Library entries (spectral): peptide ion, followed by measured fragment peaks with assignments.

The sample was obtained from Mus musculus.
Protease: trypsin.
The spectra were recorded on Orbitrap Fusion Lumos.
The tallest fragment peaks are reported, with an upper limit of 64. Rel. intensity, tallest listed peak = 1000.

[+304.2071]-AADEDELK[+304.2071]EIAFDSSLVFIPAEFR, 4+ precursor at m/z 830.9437
120.081 (rel. int. 288) "immonium F"
136.076 (rel. int. 77)
169.097 (rel. int. 58) "internal-PA"
175.119 (rel. int. 94) "y1"
181.579 (rel. int. 45)
183.149 (rel. int. 48)
197.128 (rel. int. 42)
230.170 (rel. int. 112)
245.077 (rel. int. 65) "internal-DE"
263.102 (rel. int. 45) "internal-FD"
298.140 (rel. int. 97) "internal-PAE"
305.214 (rel. int. 162) "tag ion"
322.187 (rel. int. 183) "y2"
323.225 (rel. int. 44)
366.705 (rel. int. 63) "y6++"
376.251 (rel. int. 84) "b1"
388.288 (rel. int. 273)
418.298 (rel. int. 108)
447.289 (rel. int. 52) "b2"
451.320 (rel. int. 289)
461.304 (rel. int. 56)
489.336 (rel. int. 40)
546.393 (rel. int. 40) "internal-LK[+304.2071]"
548.372 (rel. int. 56)
562.315 (rel. int. 160) "b3"
562.351 (rel. int. 163) "internal-K[+304.2071]E"
564.404 (rel. int. 51)
602.292 (rel. int. 113) "y5-NH3"
619.319 (rel. int. 691) "y5"
627.317 (rel. int. 39)
637.338 (rel. int. 80)
649.366 (rel. int. 83)
675.435 (rel. int. 79) "internal-ELK[+304.2071]"
691.358 (rel. int. 104) "b4"
732.403 (rel. int. 215) "y6"
750.412 (rel. int. 63)
775.452 (rel. int. 101)
806.383 (rel. int. 257) "b5"
860.461 (rel. int. 42)
878.470 (rel. int. 101)
879.471 (rel. int. 692) "y7"
935.426 (rel. int. 415) "b6"
978.539 (rel. int. 454) "y8"
1048.511 (rel. int. 88) "b7"
1049.532 (rel. int. 41)
1091.623 (rel. int. 93) "y9"
1138.599 (rel. int. 45)
1162.604 (rel. int. 43)
1178.652 (rel. int. 71) "y10"
1265.687 (rel. int. 61) "y11"
1452.817 (rel. int. 40) "a8"
1454.733 (rel. int. 47)
1480.812 (rel. int. 442) "b8"
1581.859 (rel. int. 63) "a9"
1609.854 (rel. int. 1000) "b9"
1694.944 (rel. int. 57) "a10"
1722.937 (rel. int. 380) "b10"
1793.974 (rel. int. 367) "b11"
1941.039 (rel. int. 57) "b12"
2056.069 (rel. int. 79) "b13"
2195.115 (rel. int. 52)
2212.123 (rel. int. 258) "b15-H2O"
2230.129 (rel. int. 92) "b15"
3321.226 (rel. int. 127)
Estimated probability: 99%